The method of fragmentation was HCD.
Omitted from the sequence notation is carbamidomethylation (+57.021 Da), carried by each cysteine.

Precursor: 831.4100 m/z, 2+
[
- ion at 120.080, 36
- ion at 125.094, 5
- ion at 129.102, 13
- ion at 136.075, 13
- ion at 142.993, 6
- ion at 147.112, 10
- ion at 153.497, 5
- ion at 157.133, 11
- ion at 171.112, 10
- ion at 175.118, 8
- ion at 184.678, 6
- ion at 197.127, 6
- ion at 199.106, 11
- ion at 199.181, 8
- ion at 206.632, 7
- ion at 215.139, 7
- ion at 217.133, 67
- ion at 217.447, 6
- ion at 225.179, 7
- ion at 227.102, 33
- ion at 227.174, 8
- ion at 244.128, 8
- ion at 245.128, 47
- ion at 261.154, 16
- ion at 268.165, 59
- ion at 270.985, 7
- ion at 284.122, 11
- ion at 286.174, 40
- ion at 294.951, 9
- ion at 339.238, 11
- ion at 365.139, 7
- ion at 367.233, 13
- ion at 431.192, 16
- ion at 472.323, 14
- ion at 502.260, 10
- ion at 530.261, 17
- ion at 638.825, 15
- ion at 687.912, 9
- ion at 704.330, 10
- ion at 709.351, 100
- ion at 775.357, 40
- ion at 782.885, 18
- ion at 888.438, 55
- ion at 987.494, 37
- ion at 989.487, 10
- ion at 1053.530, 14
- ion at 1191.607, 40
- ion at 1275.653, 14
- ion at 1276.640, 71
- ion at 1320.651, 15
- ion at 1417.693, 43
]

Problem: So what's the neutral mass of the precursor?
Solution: Using (m/z − 1.00728) × 2, the mass is 1660.805 Da.

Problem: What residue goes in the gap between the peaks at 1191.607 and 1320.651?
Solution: The gap is 129.044, which matches glutamate (E), residue mass 129.043.

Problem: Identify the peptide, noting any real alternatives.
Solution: PFPEGFVIANDVDNK
Posterior probability: 0.99
Close rivals: none

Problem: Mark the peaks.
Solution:
| m/z | ion |
|---|---|
| 120.080 | imm. F |
| 129.102 | y1-H2O |
| 147.112 | y1 |
| 199.106 | internal-PE-CO |
| 217.133 | a2 |
| 227.102 | internal-PE |
| 244.128 | y2-NH3 |
| 245.128 | b2 |
| 261.154 | y2 |
| 284.122 | internal-PEG |
| 431.192 | internal-FPEG |
| 530.261 | internal-PEGFV |
| 704.330 | y6 |
| 709.351 | y13^2 |
| 775.357 | y7 |
| 782.885 | y14^2 |
| 888.438 | y8 |
| 987.494 | y9 |
| 1191.607 | y11 |
| 1320.651 | y12 |
| 1417.693 | y13 |